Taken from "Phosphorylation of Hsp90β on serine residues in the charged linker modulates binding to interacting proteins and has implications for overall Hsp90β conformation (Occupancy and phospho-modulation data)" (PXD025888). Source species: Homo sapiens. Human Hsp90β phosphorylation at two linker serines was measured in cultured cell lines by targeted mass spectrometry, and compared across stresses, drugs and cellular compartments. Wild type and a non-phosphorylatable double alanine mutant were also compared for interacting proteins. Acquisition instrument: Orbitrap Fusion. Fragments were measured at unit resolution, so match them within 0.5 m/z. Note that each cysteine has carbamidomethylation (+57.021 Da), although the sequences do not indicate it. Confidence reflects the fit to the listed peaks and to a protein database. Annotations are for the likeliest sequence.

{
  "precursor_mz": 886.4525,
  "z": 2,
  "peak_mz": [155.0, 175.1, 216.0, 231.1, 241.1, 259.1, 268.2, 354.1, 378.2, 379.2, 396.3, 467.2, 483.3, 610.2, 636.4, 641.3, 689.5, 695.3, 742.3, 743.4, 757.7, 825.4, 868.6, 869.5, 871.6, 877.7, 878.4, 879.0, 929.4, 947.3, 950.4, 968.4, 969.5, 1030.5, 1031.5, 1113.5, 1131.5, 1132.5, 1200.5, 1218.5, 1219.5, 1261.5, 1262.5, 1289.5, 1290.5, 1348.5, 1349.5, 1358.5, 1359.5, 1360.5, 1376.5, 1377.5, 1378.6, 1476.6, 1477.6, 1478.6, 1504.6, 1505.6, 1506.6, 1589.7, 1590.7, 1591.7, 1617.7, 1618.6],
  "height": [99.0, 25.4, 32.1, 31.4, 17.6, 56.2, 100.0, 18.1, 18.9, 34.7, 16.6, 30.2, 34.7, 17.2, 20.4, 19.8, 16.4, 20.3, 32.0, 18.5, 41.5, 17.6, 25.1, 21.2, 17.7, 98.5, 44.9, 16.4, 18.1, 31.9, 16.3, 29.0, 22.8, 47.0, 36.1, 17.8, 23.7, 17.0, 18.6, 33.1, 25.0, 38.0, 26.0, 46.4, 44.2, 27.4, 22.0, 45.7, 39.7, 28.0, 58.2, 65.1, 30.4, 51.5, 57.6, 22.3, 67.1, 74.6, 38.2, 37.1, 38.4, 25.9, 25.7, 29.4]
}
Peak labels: 155.0 (y1 +K(+8)) | 268.2 (y2 +L) | 396.3 (y3 +Q) | 483.3 (y4 +S) | 641.3 (y6 +SA) | 467.2 (y8 2+ +EY) | 1030.5 (y9 +P) | 757.7 (y13 2+) | 259.1 (b2 +EE) | 742.3 (b6) | 968.4 (b8 +PE) | 1131.5 (b9 +Y) | 1218.5 (b10 +S) | 1289.5 (b11 +A) | 1376.5 (b12 +S) | 1504.6 (b13 +Q) | 1617.7 (b14 +L) | 378.2 (y3-H2O) | 379.2 (y3-NH3) | 241.1 (b2-H2O) | 354.1 (b3-H2O) | 950.4 (b8-H2O) | 1113.5 (b9-H2O) | 1200.5 (b10-H2O) | 1358.5 (b12-H2O) | 231.1 (a2) | 877.7 (parent-H2O 2+) | 878.4 (parent-NH3 2+) | 743.4 (b6 isotope) | 969.5 (b8 isotope) | 1031.5 (y9 isotope) | 1132.5 (b9 isotope) | 1219.5 (b10 isotope) | 1290.5 (b11 isotope) | 1359.5 (b12-H2O isotope) | 1505.6 (b13 isotope) | 1618.6 (b14 isotope)
ID: EELGFR(+10)PEYSASQLK(+8)
Match probability: 99%
Theoretical neutral mass: 1770.8907 Da | Precursor mass error: -0.2 ppm | Explained intensity: 64% | Cleavages seen: 10 of 14 | Protein: Poly [ADP-ribose] polymerase 1 (PARP1, P09874) | Residues: 168-182 | Taxon: Homo sapiens | Observed mass: 1770.890 Da | Order not shown by the fragments: L3-R6